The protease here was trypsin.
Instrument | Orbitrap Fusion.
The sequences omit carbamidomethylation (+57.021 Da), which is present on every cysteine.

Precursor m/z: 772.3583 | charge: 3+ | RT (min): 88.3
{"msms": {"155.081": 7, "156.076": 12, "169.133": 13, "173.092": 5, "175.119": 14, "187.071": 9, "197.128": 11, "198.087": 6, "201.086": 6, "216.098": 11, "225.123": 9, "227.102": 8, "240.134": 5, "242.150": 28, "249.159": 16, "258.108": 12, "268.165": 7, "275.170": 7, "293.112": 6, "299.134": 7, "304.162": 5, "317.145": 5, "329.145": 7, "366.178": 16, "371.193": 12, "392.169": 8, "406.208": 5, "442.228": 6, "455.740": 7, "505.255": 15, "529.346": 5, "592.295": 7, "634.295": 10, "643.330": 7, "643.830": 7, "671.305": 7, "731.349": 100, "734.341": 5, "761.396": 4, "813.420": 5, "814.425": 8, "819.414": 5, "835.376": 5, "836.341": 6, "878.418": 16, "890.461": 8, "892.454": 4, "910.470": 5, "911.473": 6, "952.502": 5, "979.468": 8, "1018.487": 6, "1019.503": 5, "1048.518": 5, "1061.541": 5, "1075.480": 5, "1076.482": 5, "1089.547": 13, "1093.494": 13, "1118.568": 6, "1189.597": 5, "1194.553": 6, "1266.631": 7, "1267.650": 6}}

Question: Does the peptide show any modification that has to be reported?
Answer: The answer is no.

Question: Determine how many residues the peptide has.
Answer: 20 amino acid residues.

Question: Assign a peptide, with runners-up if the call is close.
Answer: LQEAYETSQATNTFPEICGR
Certainty: 0.99

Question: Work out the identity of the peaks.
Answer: 175.119: y1, 392.169: y3, 505.255: y4, 634.295: y5, 731.349: y6, 366.178: y6^2+, 878.418: y7, 979.468: y8, 1194.553: y10, 242.150: b2, 371.193: b3, 442.228: b4, 734.341: b6, 835.376: b7, 1076.482: y9-NH3, 225.123: b2-NH3, 155.081: internal-AT-H2O, 173.092: internal-AT, 198.087: internal-SQ-H2O, 201.086: internal-EA, 216.098: internal-SQ, 227.102: internal-PE, 293.112: internal-YE, 299.134: internal-TSQ-H2O, 317.145: internal-TSQ, 329.145: internal-QEA
Likely also present: ADAPVAQAQVWMGAK (2+, m/z 771.89): 187.071: b2, 258.108: b3, 275.170: y3, 406.208: y4, 819.414: y7, 1089.547: y10